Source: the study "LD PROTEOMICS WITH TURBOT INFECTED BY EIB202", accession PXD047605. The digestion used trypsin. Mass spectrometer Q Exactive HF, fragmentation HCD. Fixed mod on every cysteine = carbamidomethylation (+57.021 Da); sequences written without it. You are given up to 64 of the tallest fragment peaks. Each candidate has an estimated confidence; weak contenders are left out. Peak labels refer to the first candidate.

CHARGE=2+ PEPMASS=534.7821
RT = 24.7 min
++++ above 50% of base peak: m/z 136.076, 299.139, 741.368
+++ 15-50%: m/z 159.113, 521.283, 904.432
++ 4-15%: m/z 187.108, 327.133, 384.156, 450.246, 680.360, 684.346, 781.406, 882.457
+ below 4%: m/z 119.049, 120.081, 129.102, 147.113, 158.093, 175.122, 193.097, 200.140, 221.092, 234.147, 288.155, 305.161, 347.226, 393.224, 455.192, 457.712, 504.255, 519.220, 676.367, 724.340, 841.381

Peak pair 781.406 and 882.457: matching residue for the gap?
The gap is 101.051, which matches threonine (T), residue mass 101.048.

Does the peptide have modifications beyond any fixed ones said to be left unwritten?
No reportable modification.

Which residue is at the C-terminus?
The residue is lysine (K).

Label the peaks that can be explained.
imm(F) (120.081) | y1-H2O (129.102) | y1 (147.113) | a2 (159.113) | b2 (187.108) | y2 (234.147) | b3 (288.155) | y3 (347.226) | y6 (680.360) | y7 (781.406) | y8 (882.457) | b9-H2O (904.432)

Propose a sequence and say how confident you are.
SVTTGFELSK
ID confidence: 99%
Other candidates: none close
Probable co-eluting peptide: YYGYAGAFR/2 at m/z 534.25, with b2 (327.133) | b3 (384.156) | y3 (393.224) | y4 (450.246) | y5 (521.283) | y6 (684.346) | y7 (741.368)